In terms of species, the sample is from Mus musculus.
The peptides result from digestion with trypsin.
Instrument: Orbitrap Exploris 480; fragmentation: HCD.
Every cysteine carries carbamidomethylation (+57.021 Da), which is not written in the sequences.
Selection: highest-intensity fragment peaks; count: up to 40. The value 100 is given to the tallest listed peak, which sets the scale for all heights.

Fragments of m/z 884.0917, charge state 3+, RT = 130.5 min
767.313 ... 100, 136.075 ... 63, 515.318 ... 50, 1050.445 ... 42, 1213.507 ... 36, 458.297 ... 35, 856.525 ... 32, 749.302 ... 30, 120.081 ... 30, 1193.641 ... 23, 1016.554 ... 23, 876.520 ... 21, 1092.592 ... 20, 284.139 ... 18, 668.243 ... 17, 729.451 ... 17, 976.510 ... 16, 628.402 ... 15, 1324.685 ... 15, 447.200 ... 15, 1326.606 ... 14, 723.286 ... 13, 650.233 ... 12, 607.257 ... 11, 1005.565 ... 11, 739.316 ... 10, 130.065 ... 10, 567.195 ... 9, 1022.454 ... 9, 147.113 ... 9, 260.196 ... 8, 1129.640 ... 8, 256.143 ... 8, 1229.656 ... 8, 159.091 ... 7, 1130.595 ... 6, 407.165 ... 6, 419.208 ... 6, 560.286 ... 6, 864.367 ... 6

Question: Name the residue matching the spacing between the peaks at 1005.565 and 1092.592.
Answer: The residue mass of serine (S) is 87.032, which matches the gap of 87.027.

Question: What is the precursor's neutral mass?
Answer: In daltons, 2649.253, from (m/z − 1.00728) × 3.

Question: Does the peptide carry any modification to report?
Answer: Reportable modification: yes; cyclisation to pyroglutamate on the N-terminus.

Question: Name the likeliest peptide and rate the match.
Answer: (pyro)-QGTHCTVPWYIMTSEFTLGPTIK
Chance of being right: 99%

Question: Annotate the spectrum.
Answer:
imm. F 120.08
imm. Y 136.08
y1 147.11
imm. W 159.09
internal PW-CO 256.14
y2 260.20
internal PW 284.14
b4 407.17
internal PWY 447.20
y4 458.30
y5 515.32
internal PWYI 560.29
b5 567.20
b10^2+ 607.26
y6 628.40
b6-H2O 650.23
b6 668.24
y7 729.45
a7 739.32
b7-H2O 749.30
b7 767.31
b8 864.37
y8 876.52
y9 1005.57
a9 1022.45
b9 1050.45
y10 1092.59
y11 1193.64
b10 1213.51
y12 1324.69
Probably co-isolated: EEISPHLAVPGVFFICPLTGVTLR, 3+, precursor 884.81. Ions: y8 856.53, b9 976.51, y9 1016.55, y10 1129.64, b12 1229.66